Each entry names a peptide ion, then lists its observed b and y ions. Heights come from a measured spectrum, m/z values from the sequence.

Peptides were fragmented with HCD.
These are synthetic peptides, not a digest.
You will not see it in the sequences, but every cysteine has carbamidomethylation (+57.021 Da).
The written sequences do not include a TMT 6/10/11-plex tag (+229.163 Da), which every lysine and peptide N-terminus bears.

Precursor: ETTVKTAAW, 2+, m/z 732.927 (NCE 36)
```
m=205.097 h=8.0 = y1
m=359.213 h=41.0 = b1
m=460.260 h=21.0 = b2
m=509.321 h=38.0 = b5²⁺
m=559.845 h=61.0 = b6²⁺
m=561.308 h=40.0 = b3
m=595.363 h=100.0 = b7²⁺
m=630.882 h=69.0 = b8²⁺
m=660.377 h=47.0 = b4
m=805.477 h=36.0 = y5
m=904.545 h=8.0 = y6
m=1005.593 h=21.0 = y7
m=1106.641 h=35.0 = y8
```

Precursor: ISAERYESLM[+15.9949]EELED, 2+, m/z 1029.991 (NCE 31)
```
m=263.087 h=9.1 = y2
m=343.254 h=39.8 = b1
m=376.171 h=11.4 = y3
m=430.286 h=6.8 = b2
m=501.323 h=4.5 = b3
m=505.214 h=6.8 = y4
m=539.790 h=14.8 = b7²⁺
m=583.306 h=6.8 = b8²⁺
m=630.366 h=12.5 = b4
m=639.848 h=11.4 = b9²⁺
m=713.366 h=15.9 = b10²⁺
m=777.887 h=27.3 = b11²⁺
m=786.467 h=6.8 = b5
m=842.409 h=100.0 = b12²⁺
m=898.951 h=65.9 = b13²⁺
m=963.472 h=97.7 = b14²⁺
m=1078.573 h=20.5 = b7
m=1165.605 h=4.5 = b8
m=1278.689 h=11.4 = b9
m=1554.767 h=4.5 = b11
m=1716.727 h=4.5 = y14
```

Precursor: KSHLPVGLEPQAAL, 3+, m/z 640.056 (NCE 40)
```
m=132.102 h=10.0 = y1
m=203.139 h=10.0 = y2
m=274.176 h=1.0 = y3
m=337.734 h=2.0 = b2²⁺
m=406.263 h=43.0 = b3²⁺
m=462.805 h=100.0 = b4²⁺
m=499.287 h=3.0 = y5
m=511.332 h=15.0 = b5²⁺
m=560.866 h=33.0 = b6²⁺
m=587.428 h=5.0 = b1
m=589.377 h=89.0 = b7²⁺
m=645.919 h=50.0 = b8²⁺
m=674.460 h=3.0 = b2
m=710.440 h=86.0 = b9²⁺
m=758.966 h=4.0 = b10²⁺
m=811.519 h=21.0 = b3
m=822.995 h=2.0 = b11²⁺
m=924.603 h=27.0 = b4
m=1120.724 h=1.0 = b6
m=1177.746 h=2.0 = b7
m=1290.830 h=1.0 = b8
m=1419.872 h=2.0 = b9
```

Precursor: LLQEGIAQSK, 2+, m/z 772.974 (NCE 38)
```
m=343.254 h=100.0 = b1
m=376.276 h=47.1 = y1
m=456.338 h=66.7 = b2
m=463.308 h=43.1 = y2
m=584.397 h=45.1 = b3
m=591.366 h=33.3 = y3
m=662.403 h=56.9 = y4
m=713.440 h=37.3 = b4
m=770.461 h=47.1 = b5
m=775.488 h=9.8 = y5
m=832.509 h=43.1 = y6
m=883.545 h=33.3 = b6
m=954.582 h=21.6 = b7
m=961.552 h=29.4 = y7
m=1082.641 h=13.7 = b8
m=1089.610 h=19.6 = y8
m=1169.673 h=5.9 = b9
m=1202.694 h=23.5 = y9
```

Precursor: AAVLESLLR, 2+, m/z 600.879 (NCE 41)
```
m=175.119 h=100.0 = y1
m=288.203 h=11.0 = y2
m=301.207 h=37.0 = b1
m=372.244 h=50.0 = b2
m=401.287 h=7.0 = y3
m=415.261 h=2.0 = y7²⁺
m=471.313 h=76.0 = b3
m=488.319 h=50.0 = y4
m=584.397 h=54.0 = b4
m=617.362 h=8.0 = y5
m=713.440 h=68.0 = b5
m=730.446 h=18.0 = y6
m=800.472 h=72.0 = b6
m=829.514 h=14.0 = y7
m=900.551 h=31.0 = y8
m=913.556 h=13.0 = b7
```

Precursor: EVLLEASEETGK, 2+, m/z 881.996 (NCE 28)
```
m=359.213 h=73.0 = b1
m=376.276 h=25.0 = y1
m=433.297 h=42.0 = y2
m=458.281 h=94.0 = b2
m=534.345 h=47.0 = y3
m=571.365 h=100.0 = b3
m=663.387 h=40.0 = y4
m=684.449 h=75.0 = b4
m=792.430 h=25.0 = y5
m=813.492 h=93.0 = b5
m=879.462 h=69.0 = y6
m=884.529 h=59.0 = b6
m=950.499 h=82.0 = y7
m=971.561 h=16.0 = b7
m=1079.542 h=59.0 = y8
m=1100.604 h=16.0 = b8
m=1192.626 h=43.0 = y9
m=1229.646 h=21.0 = b9
m=1305.710 h=39.0 = y10
m=1387.715 h=8.0 = b11
m=1404.778 h=18.0 = y11
```